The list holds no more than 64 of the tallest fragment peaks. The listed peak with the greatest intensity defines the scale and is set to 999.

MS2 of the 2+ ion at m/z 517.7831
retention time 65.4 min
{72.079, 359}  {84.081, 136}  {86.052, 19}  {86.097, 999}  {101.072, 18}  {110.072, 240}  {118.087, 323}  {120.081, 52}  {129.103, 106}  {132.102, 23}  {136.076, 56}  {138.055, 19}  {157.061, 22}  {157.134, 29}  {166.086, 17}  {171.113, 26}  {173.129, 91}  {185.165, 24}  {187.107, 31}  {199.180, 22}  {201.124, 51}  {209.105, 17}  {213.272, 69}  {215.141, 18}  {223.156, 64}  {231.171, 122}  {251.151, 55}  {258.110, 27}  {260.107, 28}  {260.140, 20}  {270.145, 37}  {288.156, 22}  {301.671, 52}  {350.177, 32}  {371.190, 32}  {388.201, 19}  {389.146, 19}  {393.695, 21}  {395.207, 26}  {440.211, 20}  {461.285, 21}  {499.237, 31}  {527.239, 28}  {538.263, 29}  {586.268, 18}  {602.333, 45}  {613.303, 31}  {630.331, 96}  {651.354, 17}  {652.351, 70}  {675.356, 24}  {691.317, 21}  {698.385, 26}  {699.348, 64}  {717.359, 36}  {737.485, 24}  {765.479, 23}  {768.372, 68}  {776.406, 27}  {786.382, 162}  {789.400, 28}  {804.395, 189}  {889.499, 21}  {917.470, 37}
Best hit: KMQEISSLV
Confidence: 99%
Other candidates: -
Modified residues: none
Elemental formula: C44H79N11O15S
Backbone bonds with an ion: 6 of 8
Protein: Serine-protein kinase ATM (ATM, Q13315)
Position in protein: 93-101
Taxon: Homo sapiens
Order not fixed by the main ion series: K1-M2, E4-I5
Marked peaks: 118.09: y(1) | 231.17: y(2) | 260.14: b(2) | 388.20: b(3) | 630.33: b(5) | 717.36: b(6) | 804.40: b(7) | 917.47: b(8) | 499.24: b(4)-18 | 613.30: b(5)-17 | 699.35: b(6)-18 | 350.18: b(6)-18(2+) | 786.38: b(7)-18 | 393.70: b(7)-18(2+) | 602.33: a(5) | 173.13: internal IS-28 | 201.12: internal IS | 258.11: internal QE | 260.11: internal MQ | 270.15: internal ISS-18 | 288.16: internal ISS | 371.19: internal QEI | 389.15: internal MQE | 72.08: imm V | 84.08: imm K-17 | 86.10: imm L/I | 101.07: imm Q

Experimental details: Organism of origin: Homo sapiens. Conditions of this sample: extract: MHC class I immunoprecipitated peptides. The experiment did not involve protease digestion of the sample. Spectrometer: orbitrap.